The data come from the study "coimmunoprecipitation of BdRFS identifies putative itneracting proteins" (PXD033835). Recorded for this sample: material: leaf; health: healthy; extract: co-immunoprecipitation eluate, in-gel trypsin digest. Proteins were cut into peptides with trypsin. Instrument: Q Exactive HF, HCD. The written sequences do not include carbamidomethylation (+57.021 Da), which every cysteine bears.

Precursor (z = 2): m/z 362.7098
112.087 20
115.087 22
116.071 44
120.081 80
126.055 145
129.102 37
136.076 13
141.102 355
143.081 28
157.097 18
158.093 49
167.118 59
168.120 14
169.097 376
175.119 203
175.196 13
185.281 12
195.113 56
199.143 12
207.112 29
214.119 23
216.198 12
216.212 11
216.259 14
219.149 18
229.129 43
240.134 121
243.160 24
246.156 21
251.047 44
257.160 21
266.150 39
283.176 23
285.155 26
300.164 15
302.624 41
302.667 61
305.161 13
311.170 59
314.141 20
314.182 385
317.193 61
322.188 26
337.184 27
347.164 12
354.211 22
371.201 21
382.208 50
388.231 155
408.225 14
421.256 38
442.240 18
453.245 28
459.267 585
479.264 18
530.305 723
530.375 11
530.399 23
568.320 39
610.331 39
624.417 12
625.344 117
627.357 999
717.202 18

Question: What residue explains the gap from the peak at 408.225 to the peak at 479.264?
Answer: The gap comes to 71.039. The residue that fits is alanine (A), residue mass 71.037.

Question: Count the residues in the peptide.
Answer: Residues: 8.

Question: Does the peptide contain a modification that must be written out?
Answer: No.

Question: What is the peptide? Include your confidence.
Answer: PPAAAAAR
Chance of being right: 0.99
Runners-up: nothing close

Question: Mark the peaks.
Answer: immonium R-NH3 at 112.087, internal AA-CO at 115.087, internal PA-CO at 141.102, internal AA at 143.081, y1-NH3 at 158.093, a2 at 167.118, a2 iso1 at 168.120, internal PA at 169.097, y1 at 175.119, b2 at 195.113, internal AAA at 214.119, y2-NH3 at 229.129, internal PAA at 240.134, y2 at 246.156, b3 at 266.150, internal AAAA at 285.155, y3-NH3 at 300.164, internal PAAA at 311.170, y7²⁺ at 314.182, y3 at 317.193, b4 at 337.184, y4-NH3 at 371.201, internal PAAAA at 382.208, y4 at 388.231, b5 at 408.225, y5-NH3 at 442.240, internal PAAAAA at 453.245, y5 at 459.267, b6 at 479.264, y6 at 530.305, y7-NH3 at 610.331, y7 at 627.357

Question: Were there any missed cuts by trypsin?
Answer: Zero missed sites.

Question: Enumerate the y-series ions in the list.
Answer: y1, y2, y3, y4, y5, y6 and y7.

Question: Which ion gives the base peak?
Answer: At m/z 627.357: y7, corresponding to the last 7 residues (PAAAAAR), charge 1+.

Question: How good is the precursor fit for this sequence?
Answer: Calculation gives m/z 362.7087, hence an error of +3.1 ppm.